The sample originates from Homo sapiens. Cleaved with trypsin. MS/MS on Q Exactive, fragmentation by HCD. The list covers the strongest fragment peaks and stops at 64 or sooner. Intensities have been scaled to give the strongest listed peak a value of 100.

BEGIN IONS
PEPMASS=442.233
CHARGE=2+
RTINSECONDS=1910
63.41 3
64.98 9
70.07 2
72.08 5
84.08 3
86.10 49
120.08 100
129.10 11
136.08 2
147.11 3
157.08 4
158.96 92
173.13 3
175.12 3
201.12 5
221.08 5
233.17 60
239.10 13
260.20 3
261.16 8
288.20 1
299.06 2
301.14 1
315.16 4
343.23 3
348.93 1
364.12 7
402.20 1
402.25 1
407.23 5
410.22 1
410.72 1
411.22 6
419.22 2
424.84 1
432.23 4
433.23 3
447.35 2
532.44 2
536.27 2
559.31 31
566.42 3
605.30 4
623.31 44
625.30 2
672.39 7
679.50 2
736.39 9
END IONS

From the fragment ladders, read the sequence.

Precursor m/z = 442.233, charge = 2+, neutral mass = 882.451 Da.

y series, read from the C-terminus, starting from water plus a proton (19.018):
y1 147.11: +128.09 = K
y2 260.20: +113.09 = L/I
y3 407.23: +147.03 = M(+15.99)
y4 536.27: +129.04 = E
y5 623.31: +87.04 = S
y6 736.39: +113.08 = L/I
From the last y ion up to MH+: 147.07 = F

Spectrum assigned to FLSEM(ox)LK (calc. 882.452 Da). Telling L from I takes more than these masses.

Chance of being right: 0.99
Peak assignments: [(84.08, "immonium K-NH3"), (86.10, "immonium L/I"), (120.08, "immonium F"), (129.10, "y1-H2O+"), (147.11, "y1+"), (173.13, "internal LS-CO"), (201.12, "internal LS"), (233.17, "a2+"), (260.20, "y2+"), (261.16, "b2+"), (343.23, "y3-CH4SO+"), (364.12, "internal SEM(ox)"), (407.23, "y3+"), (433.23, "precursor-H2O++"), (536.27, "y4+"), (559.31, "y5-CH4SO+"), (605.30, "y5-H2O+"), (623.31, "y5+"), (672.39, "y6-CH4SO+"), (736.39, "y6+")]